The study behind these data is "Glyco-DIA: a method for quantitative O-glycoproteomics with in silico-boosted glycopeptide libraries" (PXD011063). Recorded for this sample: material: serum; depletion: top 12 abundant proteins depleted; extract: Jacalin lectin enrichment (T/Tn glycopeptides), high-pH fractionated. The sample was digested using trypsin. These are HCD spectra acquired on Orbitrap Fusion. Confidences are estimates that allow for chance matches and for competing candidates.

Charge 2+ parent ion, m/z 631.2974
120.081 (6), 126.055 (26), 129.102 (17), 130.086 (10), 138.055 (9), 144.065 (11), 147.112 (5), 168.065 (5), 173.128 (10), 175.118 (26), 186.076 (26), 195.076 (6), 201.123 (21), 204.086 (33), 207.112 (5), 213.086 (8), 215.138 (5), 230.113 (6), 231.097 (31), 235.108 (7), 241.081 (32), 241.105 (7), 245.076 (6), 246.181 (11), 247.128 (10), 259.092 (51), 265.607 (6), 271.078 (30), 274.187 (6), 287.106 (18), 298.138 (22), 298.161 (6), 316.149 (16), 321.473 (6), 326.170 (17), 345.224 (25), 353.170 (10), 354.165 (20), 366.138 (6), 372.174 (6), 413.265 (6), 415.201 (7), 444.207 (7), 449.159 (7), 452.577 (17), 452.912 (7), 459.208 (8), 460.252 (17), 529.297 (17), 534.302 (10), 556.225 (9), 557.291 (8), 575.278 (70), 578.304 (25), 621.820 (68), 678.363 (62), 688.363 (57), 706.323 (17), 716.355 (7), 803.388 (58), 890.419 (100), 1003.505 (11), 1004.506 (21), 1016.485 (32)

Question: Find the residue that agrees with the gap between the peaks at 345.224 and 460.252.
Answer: A residue mass of 115.027, that of aspartate (D), matches the observed gap of 115.028.

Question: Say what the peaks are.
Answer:
* 175.12 = y1 +R
* 274.19 = y2 +V
* 345.22 = y3 +A
* 460.25 = y4 +D
* 575.28 = y5 +D
* 688.36 = y6 +I
* 803.39 = y7 +D
* 890.42 = y8 +S
* 1003.51 = y9 +I
* 259.09 = b2 +EQ(+0.98)
* 372.17 = b3 +I
* 459.21 = b4 +S
* 241.08 = b2-H2O
* 354.17 = b3-H2O
* 556.23 = b5-H2O
* 231.10 = a2
* 173.13 = int(IS-CO)
* 201.12 = int(IS)
* 298.14 = int(ISD-H2O)
* 316.15 = int(ISD)

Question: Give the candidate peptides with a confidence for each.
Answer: EQ(+0.98)ISDIDDAVR
Estimated probability: 98%